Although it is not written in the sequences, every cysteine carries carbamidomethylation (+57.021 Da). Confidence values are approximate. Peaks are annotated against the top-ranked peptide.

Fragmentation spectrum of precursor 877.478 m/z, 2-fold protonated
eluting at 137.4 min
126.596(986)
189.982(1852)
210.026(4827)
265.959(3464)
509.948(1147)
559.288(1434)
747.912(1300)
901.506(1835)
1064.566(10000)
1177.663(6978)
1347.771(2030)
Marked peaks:
  901.506 y8
  1064.566 y9
  1177.663 y10
  1347.771 y12
  747.912 y13++
  559.288 b6-H2O
Call: TTGFGLIYDDLAALKR
Probability: 0.90
Lower-ranked matches: -
Mods: none
Molecular formula: C80H128N20O24
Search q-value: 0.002
Taxon: Trypanosoma cruzi
Neutral mass: 1752.941 Da
Order not fixed by the main ion series: T1-G3, G5-L6, D9-R16

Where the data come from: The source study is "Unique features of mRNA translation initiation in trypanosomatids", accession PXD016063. Organisms in this study: Leishmania tarentolae and Trypanosoma cruzi strain CL Brener. The peptides come from proteins digested with trypsin. Spectra from Q Exactive.